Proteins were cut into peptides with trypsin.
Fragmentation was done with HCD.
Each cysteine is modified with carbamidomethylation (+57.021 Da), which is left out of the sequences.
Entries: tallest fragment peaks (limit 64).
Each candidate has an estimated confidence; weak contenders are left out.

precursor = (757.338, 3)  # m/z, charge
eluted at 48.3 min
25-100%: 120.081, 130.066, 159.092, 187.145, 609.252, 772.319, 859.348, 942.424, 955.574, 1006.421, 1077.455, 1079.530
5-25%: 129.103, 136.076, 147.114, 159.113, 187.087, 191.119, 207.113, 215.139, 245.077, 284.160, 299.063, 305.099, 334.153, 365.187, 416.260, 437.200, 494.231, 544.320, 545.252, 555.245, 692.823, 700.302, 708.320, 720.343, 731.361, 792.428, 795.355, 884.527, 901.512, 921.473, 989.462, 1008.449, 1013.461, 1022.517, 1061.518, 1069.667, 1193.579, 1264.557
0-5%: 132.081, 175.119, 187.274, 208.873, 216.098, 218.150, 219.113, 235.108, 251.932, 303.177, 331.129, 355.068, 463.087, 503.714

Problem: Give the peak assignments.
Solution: 147.114: y1; 218.150: y2; 365.187: y3; 494.231: y4; 609.252: y5; 772.319: y6; 859.348: y7; 1006.421: y8; 503.714: y8++; 1077.455: y9; 215.139: b2; 731.361: b7; 129.103: y1-H2O; 708.320: y6-CH4SO; 795.355: y7-CH4SO; 942.424: y8-CH4SO; 1013.461: y9-CH4SO; 284.160: b3-H2O; 989.462: b9-H2O; 187.145: a2; 191.119: internal-AF-CO; 207.113: internal-FS-CO; 216.098: internal-SQ; 219.113: internal-AF; 235.108: internal-FS; 245.077: internal-DE; 334.153: internal-FW; 120.081: immonium F; 136.076: immonium Y; 159.092: immonium W

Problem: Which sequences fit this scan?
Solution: TLSVSQDEFWAFSYDEM[+15.9949]AK, 0.99